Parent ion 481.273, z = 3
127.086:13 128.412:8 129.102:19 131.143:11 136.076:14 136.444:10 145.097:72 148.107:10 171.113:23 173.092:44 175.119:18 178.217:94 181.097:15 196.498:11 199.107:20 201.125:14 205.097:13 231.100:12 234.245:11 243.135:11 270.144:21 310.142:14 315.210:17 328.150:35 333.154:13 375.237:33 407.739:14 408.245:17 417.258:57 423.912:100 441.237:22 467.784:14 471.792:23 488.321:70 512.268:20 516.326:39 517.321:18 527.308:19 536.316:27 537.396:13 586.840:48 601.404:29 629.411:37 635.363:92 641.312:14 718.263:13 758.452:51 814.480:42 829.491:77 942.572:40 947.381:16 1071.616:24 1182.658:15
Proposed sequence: ATPTELAELVNKR (high)
Mods: none
Elemental formula: C62H108N18O21
Theoretical neutral mass: 1440.7936 Da
Matched intensity: 64%
Bonds covered: 10 of 12
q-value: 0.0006
Source protein: Vitamin D-binding protein (GC, F6WR51)
Residues: 449-461
Organism: Macaca mulatta
Neutral mass: 1440.797 Da
Specificity: one end was not made by the enzyme
Residues whose order the peaks leave open: A1-T2, N11-K12
Labelled peaks:
y1 +R 175.119
y3 +NK 417.258
y4 +V 516.326
y5 +L 629.411
y5^2+ 315.210
y6 +E 758.452
y7 +A 829.491
y8 +L 942.572
y8^2+ 471.792
y9 +E 1071.616
y9^2+ 536.316
y10^2+ +T 586.840
y11^2+ +P 635.363
y11^3+ 423.912
b2 +AT 173.092
b3 +P 270.144
y9-H2O^2+ 527.308
a2 145.097
int(TP-CO) 171.113
int(TP-H2O) 181.097
int(TP) 199.107
int(TE) 231.100
int(EL) 243.135
int(PTE-H2O) 310.142
int(PTE) 328.150
int(PTEL) 441.237
int(PTELAE) 641.312

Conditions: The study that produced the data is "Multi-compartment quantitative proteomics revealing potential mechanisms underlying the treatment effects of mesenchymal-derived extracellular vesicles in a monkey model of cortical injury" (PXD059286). Species: Macaca mulatta. Experimental condition: material: depleted plasma; health: cortical injury of primary motor cortex; time: 14 days after injury (before second infusion). Protein cleavage by trypsin. Peptides were fragmented with HCD and the spectra were recorded on Orbitrap Fusion Lumos.